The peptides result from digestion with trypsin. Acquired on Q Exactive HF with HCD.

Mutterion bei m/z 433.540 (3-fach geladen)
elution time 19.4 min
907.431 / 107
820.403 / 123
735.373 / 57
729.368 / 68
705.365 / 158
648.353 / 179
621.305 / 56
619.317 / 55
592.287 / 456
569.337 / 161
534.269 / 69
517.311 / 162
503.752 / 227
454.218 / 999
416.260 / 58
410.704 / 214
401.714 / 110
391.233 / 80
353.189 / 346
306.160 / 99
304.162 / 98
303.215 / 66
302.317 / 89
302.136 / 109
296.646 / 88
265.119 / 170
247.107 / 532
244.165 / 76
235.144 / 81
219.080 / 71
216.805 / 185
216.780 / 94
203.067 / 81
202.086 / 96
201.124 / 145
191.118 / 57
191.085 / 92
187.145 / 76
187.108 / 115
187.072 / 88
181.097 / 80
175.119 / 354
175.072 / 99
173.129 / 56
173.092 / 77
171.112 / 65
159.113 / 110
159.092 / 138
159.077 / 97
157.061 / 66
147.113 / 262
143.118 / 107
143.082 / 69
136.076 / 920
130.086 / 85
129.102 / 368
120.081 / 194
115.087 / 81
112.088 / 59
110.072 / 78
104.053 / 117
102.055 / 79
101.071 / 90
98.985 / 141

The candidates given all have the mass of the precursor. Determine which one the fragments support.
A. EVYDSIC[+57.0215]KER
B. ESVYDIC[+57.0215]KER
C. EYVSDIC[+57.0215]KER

C, namely EYVSDIC[+57.0215]KER. Tally of matched b and y ions: 8 for A, 8 for B and 11 for C.

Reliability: almost certain, 99%
Identified fragments: 454.22 is y_7 2+, 136.08 is immonium Y, 592.29 is y_4, 175.12 is y_1, 353.19 is y_5 2+, 503.75 is y_8 2+, 410.70 is y_6 2+, 265.12 is a_2, 705.37 is y_5, 820.40 is y_6, 187.11 is int VS, 159.11 is int VS-CO, 302.14 is int VSD, 907.43 is y_7, 175.07 is int SD-CO, 304.16 is y_2, 296.65 is y_4 2+, 203.07 is int SD, 102.06 is a_1, 112.09 is immonium R-NH3